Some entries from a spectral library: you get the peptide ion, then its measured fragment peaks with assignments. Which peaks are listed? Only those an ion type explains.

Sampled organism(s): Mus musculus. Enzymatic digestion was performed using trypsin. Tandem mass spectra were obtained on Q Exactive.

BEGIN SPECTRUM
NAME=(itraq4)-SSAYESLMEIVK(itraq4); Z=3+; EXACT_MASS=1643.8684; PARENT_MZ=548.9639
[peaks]
    102.055=69 "immonium E"
    104.053=194 "immonium M"
    136.076=264 "immonium Y"
    145.108=124 "tag ion"
    201.123=30 "internal SL"
    232.141=41 "b1+"
    233.095=61 "internal ME-CO"
    261.090=180 "internal ME"
    291.215=1000 "y1+"
    319.174=53 "b2+"
    362.216=72 "a3+"
    372.200=34 "b3-H2O+"
    374.174=45 "internal LME"
    390.211=344 "b3+"
    390.283=955 "y2+"
    503.367=425 "y3+"
    525.279=144 "a4+"
    553.274=340 "b4+"
    614.401=105 "y4-H2O+"
    632.410=339 "y4+"
    654.325=37 "a5+"
    682.316=483 "b5+"
    741.353=50 "a6+"
    751.339=716 "b6-H2O+"
    763.452=178 "y5+"
    769.349=585 "b6+"
    854.438=58 "a7+"
    864.421=263 "b7-H2O+"
    882.435=184 "b7+"
    1013.474=54 "b8+"
    1142.506=25 "b9+"
END SPECTRUM
Estimated confidence: 0.99

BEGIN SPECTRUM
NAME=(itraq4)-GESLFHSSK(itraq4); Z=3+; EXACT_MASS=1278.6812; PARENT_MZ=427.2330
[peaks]
    110.071=1000 "immonium H"
    120.081=435 "immonium F"
    145.108=190 "tag ion"
    202.130=46 "b1+"
    225.098=48 "internal HS"
    285.135=38 "internal FH"
    291.215=498 "y1+"
    292.667=60 "y4-H2O++"
    301.672=56 "y4++"
    303.179=73 "a2+"
    331.172=152 "b2+"
    360.236=39 "y2-H2O+"
    378.246=344 "y2+"
    390.210=108 "a3+"
    400.195=332 "b3-H2O+"
    418.205=613 "b3+"
    447.267=50 "y3-H2O+"
    465.279=616 "y3+"
    475.263=85 "y7++"
    503.295=249 "a4+"
    513.279=317 "b4-H2O+"
    531.289=279 "b4+"
    584.328=39 "y4-H2O+"
    602.338=73 "y4+"
    650.365=74 "a5+"
    678.359=65 "b5+"
END SPECTRUM
Estimated confidence: 0.99